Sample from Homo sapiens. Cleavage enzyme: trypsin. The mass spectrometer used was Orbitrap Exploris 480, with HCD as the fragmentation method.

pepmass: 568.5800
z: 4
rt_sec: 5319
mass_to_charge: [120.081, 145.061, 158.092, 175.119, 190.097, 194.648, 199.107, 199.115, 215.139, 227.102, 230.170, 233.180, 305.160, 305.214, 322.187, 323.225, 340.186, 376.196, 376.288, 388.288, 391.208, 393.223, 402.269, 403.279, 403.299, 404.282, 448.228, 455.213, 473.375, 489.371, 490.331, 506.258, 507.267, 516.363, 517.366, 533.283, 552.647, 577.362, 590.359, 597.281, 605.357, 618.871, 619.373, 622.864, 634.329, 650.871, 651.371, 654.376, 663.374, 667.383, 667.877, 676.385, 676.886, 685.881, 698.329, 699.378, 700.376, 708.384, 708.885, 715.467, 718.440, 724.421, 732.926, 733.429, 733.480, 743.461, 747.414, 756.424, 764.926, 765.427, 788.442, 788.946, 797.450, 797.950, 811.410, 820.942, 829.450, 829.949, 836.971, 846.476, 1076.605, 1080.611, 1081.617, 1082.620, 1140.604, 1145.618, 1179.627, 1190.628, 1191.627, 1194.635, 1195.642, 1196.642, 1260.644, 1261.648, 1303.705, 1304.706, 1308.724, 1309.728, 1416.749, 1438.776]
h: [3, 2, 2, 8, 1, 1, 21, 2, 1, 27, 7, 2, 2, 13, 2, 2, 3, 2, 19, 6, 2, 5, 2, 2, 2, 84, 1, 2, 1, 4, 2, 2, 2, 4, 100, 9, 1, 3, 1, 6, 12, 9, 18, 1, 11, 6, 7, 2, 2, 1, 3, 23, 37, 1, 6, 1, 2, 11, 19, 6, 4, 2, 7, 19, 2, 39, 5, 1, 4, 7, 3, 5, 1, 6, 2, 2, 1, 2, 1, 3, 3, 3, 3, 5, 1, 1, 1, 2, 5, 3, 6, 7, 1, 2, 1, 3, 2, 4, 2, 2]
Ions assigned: 175.119 y_1 +R, 322.187 y_2 +F, 393.223 y_3 +A, 597.281 y_5 +GM(ox), 698.329 y_6 +T, 811.410 y_7 +L, 650.871 y_9^2 +GK(tmtpro), 708.384 y_10^2 +N(deam), 764.926 y_11^2 +L, 829.450 y_12^2 +E, 404.282 b_1 +(tmtpro)-V, 517.366 b_2 +I, 743.461 b_4 +PE, 158.092 y_1-17, 305.160 y_2-17, 376.196 y_3-17, 533.283 y_5-64, 634.329 y_6-64, 747.414 y_7-64, 618.871 y_9-64^2, 676.385 y_10-64^2, 699.378 y_10-18^2, 732.926 y_11-64^2, 797.450 y_12-64^2, 376.288 a_1, 489.371 a_2, 715.467 a_4, 199.107 internal-PE-28, 215.139 internal-LT, 227.102 internal-PE, 340.186 internal-IPE, 455.213 internal-PELN(deam), 490.331 internal-GK(tmtpro), 605.357 internal-N(deam)GK(tmtpro), 718.440 internal-LN(deam)GK(tmtpro), 120.081 immonium F, 305.214 whole tag, 651.371 y_9^2+i, 676.886 y_10-64^2+i, 708.885 y_10^2+i, 829.949 y_12^2+i
Candidates, best first: {"(tmtpro)-VIPELN(deam)GK(tmtpro)LTGM(ox)AFR": "98%"}
Formula: C90[13C]14H173N21[15N]4O28S
Calculated mass: 2270.2954 Da
Matched intensity: 74%
Bond coverage: 12 of 14
Organism: Homo sapiens
Precursor neutral mass: 2270.291 Da